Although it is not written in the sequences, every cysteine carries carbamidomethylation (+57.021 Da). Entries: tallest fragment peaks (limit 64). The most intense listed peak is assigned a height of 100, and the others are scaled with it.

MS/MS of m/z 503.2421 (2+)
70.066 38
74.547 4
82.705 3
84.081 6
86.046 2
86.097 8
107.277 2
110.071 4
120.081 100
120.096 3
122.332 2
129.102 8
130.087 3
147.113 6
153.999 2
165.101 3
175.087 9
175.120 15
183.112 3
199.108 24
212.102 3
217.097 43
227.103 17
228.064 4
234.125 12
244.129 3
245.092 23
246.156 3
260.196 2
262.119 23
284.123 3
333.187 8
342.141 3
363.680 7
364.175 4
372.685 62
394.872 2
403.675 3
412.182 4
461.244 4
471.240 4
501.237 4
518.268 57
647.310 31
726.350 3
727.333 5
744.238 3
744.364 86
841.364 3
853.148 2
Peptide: FNPEGQSAR, almost certain
Modified residues: none
Chemical formula: C42H64N14O15
Theoretical neutral mass: 1004.4676 Da
Mass error: +2.1 ppm
Share of listed intensity explained: 79%
Bonds covered: 7 of 8
Protein: LAMP family protein lmp-1 (lmp-1, Q11117)
Position in protein: 85-93
Species: Caenorhabditis elegans
Precursor neutral mass: 1004.470 Da
Annotated peaks: 120.081 = F immonium, 744.364 = y7, 372.685 = y7 2+, 518.268 = y5, 70.066 = P immonium, 647.310 = y6, 199.108 = int(PE-CO), 262.119 = b2, 245.092 = b2-NH3, 227.103 = int(PE), 175.120 = y1, 234.125 = a2, 333.187 = y3, 363.680 = y7-H2O 2+, 727.333 = y7-NH3, 412.182 = int(PEGQ), 461.244 = y4, 364.175 = y7-NH3 2+, 501.237 = y5-NH3, 726.350 = y7-H2O, 342.141 = b3-NH3, 246.156 = y2, 284.123 = int(PEG), 212.102 = int(NP)

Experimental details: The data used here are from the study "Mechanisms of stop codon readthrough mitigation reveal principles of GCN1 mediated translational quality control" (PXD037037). The study's record names Caenorhabditis elegans and Homo sapiens. Protein cleavage by trypsin. Fragmentation by HCD; spectra measured on Q Exactive HF.